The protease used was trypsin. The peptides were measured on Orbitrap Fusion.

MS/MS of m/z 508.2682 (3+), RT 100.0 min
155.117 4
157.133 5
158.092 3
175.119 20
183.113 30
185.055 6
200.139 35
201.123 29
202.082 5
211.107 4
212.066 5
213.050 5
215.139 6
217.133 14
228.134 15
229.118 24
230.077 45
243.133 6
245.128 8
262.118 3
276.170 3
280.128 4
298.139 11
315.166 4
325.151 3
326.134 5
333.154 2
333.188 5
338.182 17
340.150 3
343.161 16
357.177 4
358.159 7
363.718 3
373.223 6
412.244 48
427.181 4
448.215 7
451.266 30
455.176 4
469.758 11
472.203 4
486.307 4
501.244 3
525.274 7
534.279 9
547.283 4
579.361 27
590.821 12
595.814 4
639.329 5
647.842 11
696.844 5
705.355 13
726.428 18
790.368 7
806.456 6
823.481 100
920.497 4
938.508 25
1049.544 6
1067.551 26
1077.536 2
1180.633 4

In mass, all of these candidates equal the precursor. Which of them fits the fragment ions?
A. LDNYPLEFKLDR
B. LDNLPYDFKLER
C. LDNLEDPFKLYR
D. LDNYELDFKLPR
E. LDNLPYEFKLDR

C fits best. b and y ions matched: 7 for A, 9 for B, 18 for C, 7 for D and 9 for E.

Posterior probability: 99%
Peak labels:
m/z 158.092: y1-NH3
m/z 175.119: y1
m/z 200.139: internal-NL-CO
m/z 201.123: a2
m/z 202.082: internal-DN-CO
m/z 211.107: b2-H2O
m/z 215.139: internal-LE-CO
m/z 217.133: internal-PF-CO
m/z 228.134: internal-NL
m/z 229.118: b2
m/z 230.077: internal-DN
m/z 243.133: internal-LE
m/z 245.128: internal-PF
m/z 276.170: internal-FK
m/z 315.166: a3
m/z 325.151: b3-H2O
m/z 326.134: b3-NH3
m/z 338.182: y2
m/z 340.150: internal-LED-H2O
m/z 343.161: b3
m/z 357.177: internal-NLE
m/z 358.159: internal-LED
m/z 363.718: y5(2+)
m/z 373.223: internal-PFK
m/z 412.244: y6(2+)
m/z 451.266: y3
m/z 469.758: y7(2+)
m/z 472.203: internal-DNLE
m/z 486.307: internal-PFKL
m/z 525.274: y8-H2O(2+)
m/z 534.279: y8(2+)
m/z 579.361: y4
m/z 590.821: y9(2+)
m/z 639.329: y10-NH3(2+)
m/z 647.842: y10(2+)
m/z 696.844: y11-NH3(2+)
m/z 705.355: y11(2+)
m/z 726.428: y5
m/z 806.456: y6-NH3
m/z 823.481: y6
m/z 920.497: y7-H2O
m/z 938.508: y7
m/z 1049.544: y8-H2O
m/z 1067.551: y8
m/z 1180.633: y9